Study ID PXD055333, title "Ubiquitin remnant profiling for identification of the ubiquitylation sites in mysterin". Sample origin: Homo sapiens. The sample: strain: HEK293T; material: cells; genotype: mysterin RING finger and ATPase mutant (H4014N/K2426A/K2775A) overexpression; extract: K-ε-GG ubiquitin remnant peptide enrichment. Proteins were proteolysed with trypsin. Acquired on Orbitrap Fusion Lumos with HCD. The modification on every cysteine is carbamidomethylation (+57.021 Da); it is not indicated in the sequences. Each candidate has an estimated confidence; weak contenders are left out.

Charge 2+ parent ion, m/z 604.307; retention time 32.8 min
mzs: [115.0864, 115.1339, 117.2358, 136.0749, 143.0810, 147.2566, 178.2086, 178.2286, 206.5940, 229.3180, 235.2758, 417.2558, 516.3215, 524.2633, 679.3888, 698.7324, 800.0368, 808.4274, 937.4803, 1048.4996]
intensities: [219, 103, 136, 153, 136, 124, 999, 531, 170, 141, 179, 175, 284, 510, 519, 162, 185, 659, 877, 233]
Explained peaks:
- y2, 417.2558
- y3, 516.3215
- y4, 679.3888
- y5, 808.4274
- y6, 937.4803
- b2, 143.0810
- y7-NH3, 1048.4996
- y7-H2O++, 524.2633
- a2, 115.0864
- Y immonium, 136.0749
Plausible peptides:
1) AAQEEYVK[+114.0429]R, probability 99%
PTMs: a diglycine remnant of ubiquitin on K8
Formula: C51H82N16O18
Calculated mass: 1206.5993 Da
Share of listed intensity explained: 58%
Cleavages seen: 6 of 8
Measured neutral mass: 1206.599 Da